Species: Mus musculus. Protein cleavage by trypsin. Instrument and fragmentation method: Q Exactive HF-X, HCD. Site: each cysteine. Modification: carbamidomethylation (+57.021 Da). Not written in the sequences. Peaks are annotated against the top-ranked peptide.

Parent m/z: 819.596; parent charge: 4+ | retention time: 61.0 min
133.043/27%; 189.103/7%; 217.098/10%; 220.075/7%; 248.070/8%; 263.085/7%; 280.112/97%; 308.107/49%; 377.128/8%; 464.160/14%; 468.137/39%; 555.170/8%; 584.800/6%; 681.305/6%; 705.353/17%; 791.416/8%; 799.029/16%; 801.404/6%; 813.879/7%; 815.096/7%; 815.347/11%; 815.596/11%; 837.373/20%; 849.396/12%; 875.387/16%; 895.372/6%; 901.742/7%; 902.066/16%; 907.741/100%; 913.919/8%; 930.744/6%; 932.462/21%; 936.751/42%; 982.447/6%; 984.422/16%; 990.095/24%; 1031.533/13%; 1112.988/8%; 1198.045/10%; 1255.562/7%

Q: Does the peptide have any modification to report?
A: The answer is yes: deamidation on N7.

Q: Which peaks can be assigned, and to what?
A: y8 at 932.462, y9 at 1031.533, y10++ at 584.800, y13++ at 705.353, y15++ at 813.879, y16++ at 849.396, y17++ at 913.919, y18++ at 982.447, y20++ at 1112.988, y22++ at 1198.045, y22+++ at 799.029, y23++ at 1255.562, y23+++ at 837.373, y24+++ at 875.387, y25+++ at 907.741, y26+++ at 936.751, y27+++ at 990.095, b2 at 308.107, b3 at 468.137, b4 at 555.170, a1 at 133.043, a2 at 280.112, precursor-H2O++++ at 815.096, internal CS-CO at 220.075, internal CS at 248.070, precursor-H2O++++ isotope at 815.347, precursor-H2O++++ 2nd isotope at 815.596

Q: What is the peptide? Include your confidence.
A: CFCSPNN[+0.9840]GLTCHEAGCPSGHVCEIQAGVR
Match confidence: very likely, 85%
Also possible: CFCSPN[+0.9840]NGLTCHEAGCPSGHVCEIQAGVR - long shot, 5%